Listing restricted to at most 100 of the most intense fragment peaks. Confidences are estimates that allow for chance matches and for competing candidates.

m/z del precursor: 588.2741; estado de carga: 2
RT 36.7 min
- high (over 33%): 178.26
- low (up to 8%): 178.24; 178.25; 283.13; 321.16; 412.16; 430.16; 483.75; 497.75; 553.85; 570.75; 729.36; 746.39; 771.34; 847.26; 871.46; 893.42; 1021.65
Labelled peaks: 283.13 y2, 430.16 y3, 771.34 y6, 746.39 b6, 893.42 b7, 412.16 y3-H2O, 729.36 b6-NH3
What it could be: {"KEFQNVM[Oxidation]TY": "90%"}
Mods: oxidation on M7 | Chemical formula: C52H78N12O17S | Calculated monoisotopic mass: 1174.5329 Da | Precursor mass error: +0.7 ppm | Explained intensity: 11% | Bond coverage: 3 of 8 | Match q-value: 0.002 | Protein match: Guanine nucleotide exchange factor DBS (MCF2L, O15068) | Measured neutral mass: 1174.534 Da

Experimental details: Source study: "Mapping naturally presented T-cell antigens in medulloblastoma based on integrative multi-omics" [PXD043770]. Taxon: Homo sapiens. Immunopeptidomics atlas of medulloblastoma: HLA class I and class II peptides were immunoprecipitated from tumors of patients and sequenced by LC-MS/MS to find tumor-associated antigens, compared against a benign immunopeptidome database and integrated with transcriptomic and epigenetic data. Each tumor gives HLA class I and, for some, class II eluates, often with repeated injections. Recorded for this sample: material: brain tumor tissue; clinical group: medulloblastoma; extract: HLA class I immunoprecipitation (W6/32). Prep note: protease digestion skipped. Instrument used: Orbitrap Fusion Lumos. Fragmentation used: CID.